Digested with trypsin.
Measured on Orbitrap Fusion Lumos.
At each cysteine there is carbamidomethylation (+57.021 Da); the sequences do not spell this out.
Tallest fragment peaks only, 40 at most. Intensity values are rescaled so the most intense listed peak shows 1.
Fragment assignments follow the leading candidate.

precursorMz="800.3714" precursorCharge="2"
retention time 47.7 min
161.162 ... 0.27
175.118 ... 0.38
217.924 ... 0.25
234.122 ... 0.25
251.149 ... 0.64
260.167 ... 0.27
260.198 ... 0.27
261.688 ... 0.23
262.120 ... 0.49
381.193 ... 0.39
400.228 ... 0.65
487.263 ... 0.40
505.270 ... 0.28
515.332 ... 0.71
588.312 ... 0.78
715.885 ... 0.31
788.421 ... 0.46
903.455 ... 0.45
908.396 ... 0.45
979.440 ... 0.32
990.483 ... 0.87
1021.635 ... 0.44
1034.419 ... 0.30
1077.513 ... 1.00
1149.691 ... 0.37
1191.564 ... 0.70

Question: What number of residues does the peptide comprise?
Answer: It contains 15 residues.

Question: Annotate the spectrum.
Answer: {"175.118": "y1+", "400.228": "y3+", "487.263": "y4+", "588.312": "y5+", "788.421": "y7+", "903.455": "y8+", "990.483": "y9+", "1077.513": "y10+", "1191.564": "y11+", "262.120": "b3+", "234.122": "a3+"}

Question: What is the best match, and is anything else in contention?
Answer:
#1 FGGFNSSDTVTSPQR [99%]

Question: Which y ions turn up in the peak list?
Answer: y1, y3, y4, y5, y7, y8, y9, y10 and y11.

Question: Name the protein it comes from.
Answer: Proto-oncogene tyrosine-protein kinase Src (SRC, P12931), residues 64 to 78.

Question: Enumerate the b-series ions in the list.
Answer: b3.